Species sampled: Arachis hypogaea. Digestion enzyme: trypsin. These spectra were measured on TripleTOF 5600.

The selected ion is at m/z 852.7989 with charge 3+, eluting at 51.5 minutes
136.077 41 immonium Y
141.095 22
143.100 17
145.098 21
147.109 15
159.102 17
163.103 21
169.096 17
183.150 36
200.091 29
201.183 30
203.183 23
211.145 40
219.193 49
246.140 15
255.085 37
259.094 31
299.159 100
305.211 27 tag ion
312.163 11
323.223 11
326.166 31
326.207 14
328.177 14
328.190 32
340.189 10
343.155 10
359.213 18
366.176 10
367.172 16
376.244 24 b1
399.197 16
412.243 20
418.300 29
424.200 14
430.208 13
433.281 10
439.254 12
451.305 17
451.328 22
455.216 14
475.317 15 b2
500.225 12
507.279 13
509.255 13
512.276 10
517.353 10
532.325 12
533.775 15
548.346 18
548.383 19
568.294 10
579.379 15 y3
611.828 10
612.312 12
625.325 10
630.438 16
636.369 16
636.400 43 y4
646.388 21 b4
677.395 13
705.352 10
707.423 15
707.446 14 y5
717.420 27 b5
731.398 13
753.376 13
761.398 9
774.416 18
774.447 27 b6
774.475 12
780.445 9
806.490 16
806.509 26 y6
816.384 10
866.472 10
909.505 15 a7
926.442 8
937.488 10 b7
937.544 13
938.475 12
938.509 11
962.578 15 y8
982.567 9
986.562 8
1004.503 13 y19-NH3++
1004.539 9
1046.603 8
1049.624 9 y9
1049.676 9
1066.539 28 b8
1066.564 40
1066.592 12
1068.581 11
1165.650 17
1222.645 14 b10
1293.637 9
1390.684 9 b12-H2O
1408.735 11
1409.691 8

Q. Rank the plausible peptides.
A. (+304.21)-AVGNAGYEVGADVSGVVAGGAK(+304.21)
Confidence: 99%

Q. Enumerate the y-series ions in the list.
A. y3, y4, y5, y6, y8 and y9.

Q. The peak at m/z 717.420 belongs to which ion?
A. Ion: b5. m/z: 717.420. Corresponds to the first 5 residues (AVGNA), charge 1+.

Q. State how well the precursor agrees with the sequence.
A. Theoretical m/z 852.8008; mass error -2.2 ppm.

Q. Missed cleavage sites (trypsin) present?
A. None were missed.